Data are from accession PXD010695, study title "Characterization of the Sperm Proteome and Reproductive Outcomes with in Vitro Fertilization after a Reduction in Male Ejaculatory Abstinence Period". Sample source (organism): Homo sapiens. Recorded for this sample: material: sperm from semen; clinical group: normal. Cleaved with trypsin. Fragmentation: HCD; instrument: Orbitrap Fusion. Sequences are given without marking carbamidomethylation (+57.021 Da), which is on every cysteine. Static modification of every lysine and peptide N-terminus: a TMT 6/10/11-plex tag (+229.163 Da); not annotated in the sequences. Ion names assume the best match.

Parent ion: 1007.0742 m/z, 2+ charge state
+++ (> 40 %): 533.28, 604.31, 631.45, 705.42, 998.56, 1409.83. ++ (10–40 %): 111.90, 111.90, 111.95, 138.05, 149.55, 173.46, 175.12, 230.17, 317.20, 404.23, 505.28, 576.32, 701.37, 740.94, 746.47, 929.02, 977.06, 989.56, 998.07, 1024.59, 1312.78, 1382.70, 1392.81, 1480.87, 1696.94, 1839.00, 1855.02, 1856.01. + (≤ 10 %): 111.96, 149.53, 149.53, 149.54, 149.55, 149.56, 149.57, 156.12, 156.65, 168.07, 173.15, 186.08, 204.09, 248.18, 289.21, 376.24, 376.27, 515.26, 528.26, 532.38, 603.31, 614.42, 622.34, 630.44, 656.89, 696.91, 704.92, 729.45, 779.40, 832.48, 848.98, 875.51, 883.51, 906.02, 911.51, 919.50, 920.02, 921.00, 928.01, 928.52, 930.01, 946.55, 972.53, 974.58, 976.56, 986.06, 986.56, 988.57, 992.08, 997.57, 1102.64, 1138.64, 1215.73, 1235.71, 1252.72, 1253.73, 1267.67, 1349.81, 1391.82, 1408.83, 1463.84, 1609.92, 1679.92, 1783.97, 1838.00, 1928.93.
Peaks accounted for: y1 +R = 175.12; y2 +K = 532.38; y3 +V = 631.45; y4 +D = 746.47; y5 +E = 875.51; y6 +N = 989.56; y7 +I = 1102.64; y8 +L = 1215.73; y9 +P = 1312.78; y9^2 = 656.89; y10 +P = 1409.83; y10^2 = 705.42; y11 +A = 1480.87; y11^2 = 740.94; y12 +E = 1609.92; y13 +S = 1696.94; y13^2 = 848.98; b1 +S = 317.20; b2 +S = 404.23; b3 +E = 533.28; b4 +A = 604.31; b5 +P = 701.37; b7 +PL = 911.51; b8 +I = 1024.59; b9 +N = 1138.64; b10 +E = 1267.67; b11 +D = 1382.70; b13^2 +VK = 920.02; y3-NH3 = 614.42; y4-NH3 = 729.45; y6-NH3 = 972.53; y10-H2O = 1391.82; y10-NH3 = 1392.81; y10-NH3^2 = 696.91; y11-NH3 = 1463.84; y13-NH3 = 1679.92; b3-H2O = 515.26; a1 = 289.21; a2 = 376.24; a3 = 505.28; a4 = 576.32; a7 = 883.51; prec-H2O^2 = 998.07; prec-NH3^2 = 998.56; cleaved tag = 230.17
Candidates, best first:
1. SSEAPPLINEDVKR, 99%
Modified residues: only the fixed ones
Elemental formula: C82[13C]8H151N21[15N]2O28
Share of listed intensity explained: 70%
Backbone bonds with an ion: 13 of 13
From protein: Dolichyl-diphosphooligosaccharide--protein glycosyltransferase subunit 1 (RPN1, P04843)
Organism: Homo sapiens
Observed mass: 2012.134 Da
Cleavage: one end was not made by the enzyme
Order not fixed by the main ion series: none